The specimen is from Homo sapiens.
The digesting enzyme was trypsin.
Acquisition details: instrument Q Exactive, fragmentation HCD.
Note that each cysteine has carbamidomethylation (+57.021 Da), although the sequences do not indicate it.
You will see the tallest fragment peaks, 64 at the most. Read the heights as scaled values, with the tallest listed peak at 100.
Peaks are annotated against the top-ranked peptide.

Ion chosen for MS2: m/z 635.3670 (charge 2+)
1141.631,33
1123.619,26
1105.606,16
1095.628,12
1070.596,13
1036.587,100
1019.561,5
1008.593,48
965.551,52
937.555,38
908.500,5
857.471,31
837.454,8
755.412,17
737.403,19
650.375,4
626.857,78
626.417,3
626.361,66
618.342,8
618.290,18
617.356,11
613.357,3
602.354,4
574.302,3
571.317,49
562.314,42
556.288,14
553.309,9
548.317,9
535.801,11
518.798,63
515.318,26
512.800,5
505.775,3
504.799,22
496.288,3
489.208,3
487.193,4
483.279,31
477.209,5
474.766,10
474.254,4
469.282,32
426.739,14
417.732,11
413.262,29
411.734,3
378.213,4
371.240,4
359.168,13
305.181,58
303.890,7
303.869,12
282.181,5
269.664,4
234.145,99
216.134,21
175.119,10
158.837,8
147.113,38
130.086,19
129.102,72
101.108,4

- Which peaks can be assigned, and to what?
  {"147.11": "y1", "234.15": "y2", "305.18": "y3", "515.32": "y5", "602.35": "y6", "857.47": "y9", "1070.60": "y11", "535.80": "y11^2+", "1141.63": "y12", "571.32": "y12^2+", "413.26": "b4", "755.41": "b8", "378.21": "b8^2+", "426.74": "b9^2+", "965.55": "b10", "483.28": "b10^2+", "1036.59": "b11", "518.80": "b11^2+", "1123.62": "b12", "562.31": "b12^2+", "129.10": "y1-H2O", "130.09": "y1-NH3", "216.13": "y2-H2O", "650.38": "b7-H2O", "737.40": "b8-H2O", "417.73": "b9-H2O^2+", "474.77": "b10-NH3^2+", "1019.56": "b11-NH3", "1105.61": "b12-H2O", "553.31": "b12-H2O^2+", "101.11": "a1", "937.56": "a10", "1008.59": "a11", "1095.63": "a12", "626.36": "parent-H2O^2+", "626.86": "parent-NH3^2+", "282.18": "internal-PLA"}

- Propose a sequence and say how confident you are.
  1. KAGRPGTSPLASK - 0.99

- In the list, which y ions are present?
  y1, y2, y3, y5, y6, y9, y11 and y12.